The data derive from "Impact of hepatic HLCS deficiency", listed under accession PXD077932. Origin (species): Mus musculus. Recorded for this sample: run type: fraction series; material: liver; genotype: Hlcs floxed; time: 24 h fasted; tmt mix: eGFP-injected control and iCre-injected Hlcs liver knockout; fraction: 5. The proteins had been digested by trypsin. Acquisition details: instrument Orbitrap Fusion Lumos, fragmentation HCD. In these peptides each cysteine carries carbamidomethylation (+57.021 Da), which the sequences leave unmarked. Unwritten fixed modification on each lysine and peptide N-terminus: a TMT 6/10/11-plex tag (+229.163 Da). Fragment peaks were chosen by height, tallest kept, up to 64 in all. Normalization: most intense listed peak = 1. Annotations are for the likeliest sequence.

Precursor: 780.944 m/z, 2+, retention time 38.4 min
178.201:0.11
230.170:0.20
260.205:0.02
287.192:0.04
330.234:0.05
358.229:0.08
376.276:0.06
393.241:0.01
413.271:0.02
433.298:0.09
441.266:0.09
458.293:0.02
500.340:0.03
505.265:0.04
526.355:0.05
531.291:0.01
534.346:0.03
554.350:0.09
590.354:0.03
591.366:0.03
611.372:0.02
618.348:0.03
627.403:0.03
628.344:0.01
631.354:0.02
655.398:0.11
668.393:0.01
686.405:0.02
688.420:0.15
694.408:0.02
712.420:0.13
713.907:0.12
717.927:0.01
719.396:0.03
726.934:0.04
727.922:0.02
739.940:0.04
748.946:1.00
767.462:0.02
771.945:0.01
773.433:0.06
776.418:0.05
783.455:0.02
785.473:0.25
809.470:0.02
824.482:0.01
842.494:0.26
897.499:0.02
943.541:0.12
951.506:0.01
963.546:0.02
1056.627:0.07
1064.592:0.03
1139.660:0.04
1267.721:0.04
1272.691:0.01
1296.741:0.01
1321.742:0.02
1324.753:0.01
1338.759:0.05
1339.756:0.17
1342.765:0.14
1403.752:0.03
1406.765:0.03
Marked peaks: 376.276 -> y1 | 433.298 -> y2 | 534.346 -> y3 | 591.366 -> y4 | 688.420 -> y5 | 785.473 -> y6 | 393.241 -> y6 2+ | 842.494 -> y7 | 943.541 -> y8 | 1056.627 -> y9 | 287.192 -> b1 | 358.229 -> b2 | 505.265 -> b3 | 618.348 -> b4 | 719.396 -> b5 | 776.418 -> b6 | 767.462 -> y6-H2O | 824.482 -> y7-H2O | 1139.660 -> y10-CH4SO | 441.266 -> b3-CH4SO | 554.350 -> b4-CH4SO | 655.398 -> b5-CH4SO | 712.420 -> b6-CH4SO | 809.470 -> b7-CH4SO | 963.546 -> b9-CH4SO | 1064.592 -> b10-CH4SO | 330.234 -> a2 | 590.354 -> a4 | 748.946 -> prec-CH4SO 2+ | 771.945 -> prec-H2O 2+ | 230.170 -> tag ion
Putative peptide: GAM[Oxidation]LTGPPGTGK
Confidence in the match: 99%
Elemental formula: C62[13C]8H119N15[15N]2O20S | Monoisotopic mass: 1559.8747 Da | Matched intensity: 72% | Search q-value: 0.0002 | Protein: Mitochondrial inner membrane m-AAA protease component AFG3L1 (Afg3l1, Q920A7) | Organism: Mus musculus | Measured neutral mass: 1559.873 Da